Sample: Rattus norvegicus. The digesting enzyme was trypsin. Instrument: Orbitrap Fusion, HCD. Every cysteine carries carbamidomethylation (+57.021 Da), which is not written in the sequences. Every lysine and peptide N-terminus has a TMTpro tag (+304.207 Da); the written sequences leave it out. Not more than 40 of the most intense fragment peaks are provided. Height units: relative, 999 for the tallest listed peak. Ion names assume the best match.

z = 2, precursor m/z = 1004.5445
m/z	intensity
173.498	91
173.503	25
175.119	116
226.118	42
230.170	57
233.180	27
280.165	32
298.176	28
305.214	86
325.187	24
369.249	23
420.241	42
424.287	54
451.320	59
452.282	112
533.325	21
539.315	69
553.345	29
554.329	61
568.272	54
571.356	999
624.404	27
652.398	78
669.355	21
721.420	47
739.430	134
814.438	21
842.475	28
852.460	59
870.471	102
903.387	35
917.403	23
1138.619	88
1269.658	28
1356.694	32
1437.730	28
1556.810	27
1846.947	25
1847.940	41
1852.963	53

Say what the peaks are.
175.12 y1
226.12 int PQ
280.17 int PSL-H2O
298.18 int PSL
305.21 cleaved tag
325.19 int PQV
424.29 a1
452.28 b1
539.32 b2
553.35 y5-H2O
554.33 y5-NH3
568.27 int PQVQD
571.36 y5
624.40 a3
652.40 b3
669.36 y6-NH3
721.42 b4-H2O
739.43 b4
814.44 y7
842.48 a5
852.46 b5-H2O
870.47 b5
1138.62 y10
1269.66 y11
1356.69 y12
1437.73 b10
1556.81 y14

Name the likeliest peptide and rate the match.
FSLSMPQVQDPSLVR, 99%

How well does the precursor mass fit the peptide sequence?
Calculation gives m/z 1004.5465, hence an error of -2.0 ppm.